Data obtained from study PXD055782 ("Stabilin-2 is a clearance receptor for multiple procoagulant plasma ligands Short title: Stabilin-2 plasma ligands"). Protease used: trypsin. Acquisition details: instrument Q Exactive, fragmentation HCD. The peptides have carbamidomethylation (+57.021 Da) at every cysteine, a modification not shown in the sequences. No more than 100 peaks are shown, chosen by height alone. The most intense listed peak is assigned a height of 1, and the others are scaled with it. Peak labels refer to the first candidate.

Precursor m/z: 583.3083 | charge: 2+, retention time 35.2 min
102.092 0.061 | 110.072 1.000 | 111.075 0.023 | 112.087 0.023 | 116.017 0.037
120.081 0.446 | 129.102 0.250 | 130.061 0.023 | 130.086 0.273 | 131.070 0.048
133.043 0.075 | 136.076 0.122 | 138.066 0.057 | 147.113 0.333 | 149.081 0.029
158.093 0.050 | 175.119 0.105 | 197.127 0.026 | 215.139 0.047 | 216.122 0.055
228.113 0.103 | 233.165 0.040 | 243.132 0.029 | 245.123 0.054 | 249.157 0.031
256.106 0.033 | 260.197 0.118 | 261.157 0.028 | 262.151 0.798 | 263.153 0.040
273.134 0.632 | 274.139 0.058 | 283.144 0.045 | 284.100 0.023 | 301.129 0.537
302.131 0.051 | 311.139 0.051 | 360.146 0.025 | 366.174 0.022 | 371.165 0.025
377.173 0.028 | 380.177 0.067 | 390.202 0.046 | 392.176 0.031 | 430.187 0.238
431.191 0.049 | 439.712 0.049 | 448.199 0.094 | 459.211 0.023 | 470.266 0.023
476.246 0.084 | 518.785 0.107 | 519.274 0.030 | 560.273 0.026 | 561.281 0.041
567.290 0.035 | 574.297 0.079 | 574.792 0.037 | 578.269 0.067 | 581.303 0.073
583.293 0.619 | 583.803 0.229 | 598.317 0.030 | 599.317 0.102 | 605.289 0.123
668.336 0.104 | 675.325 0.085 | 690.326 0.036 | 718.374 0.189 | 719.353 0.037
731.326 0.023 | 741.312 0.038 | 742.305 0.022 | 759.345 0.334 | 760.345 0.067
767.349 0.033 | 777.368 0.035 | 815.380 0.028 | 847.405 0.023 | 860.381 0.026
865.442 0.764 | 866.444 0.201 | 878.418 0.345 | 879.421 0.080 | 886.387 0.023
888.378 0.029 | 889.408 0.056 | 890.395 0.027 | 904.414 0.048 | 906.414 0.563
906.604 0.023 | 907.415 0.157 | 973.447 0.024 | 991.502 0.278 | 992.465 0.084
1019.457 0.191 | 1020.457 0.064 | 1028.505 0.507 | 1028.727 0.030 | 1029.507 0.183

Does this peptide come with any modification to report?
No modification to report.

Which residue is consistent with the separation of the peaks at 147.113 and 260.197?
Subtraction gives 113.084, which matches the residue mass of leucine or isoleucine (L/I) (113.084).

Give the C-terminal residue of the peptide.
It is lysine (K).

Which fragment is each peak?
147.113 → y1+
260.197 → y2+
567.290 → y4+
518.785 → y8++
243.132 → b2+
470.266 → b4+
599.317 → b5+
759.345 → b6+
380.177 → b6++
906.414 → b7+
129.102 → y1-H2O+
130.086 → y1-NH3+
581.303 → b5-H2O+
742.305 → b6-NH3+
371.165 → b6-H2O++
215.139 → a2+
878.418 → a7+
574.297 → p-H2O++
574.792 → p-NH3++
112.087 → immonium R-NH3
120.081 → immonium F
133.043 → immonium C(cam)
760.345 → b6+ isotope
879.421 → a7+ isotope
907.415 → b7+ isotope

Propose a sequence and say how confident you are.
ELRAECFIK
Estimated probability: 90%

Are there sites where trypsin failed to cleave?
1 altogether: after R3.

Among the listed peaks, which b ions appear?
b2, b4, b5, b6 and b7.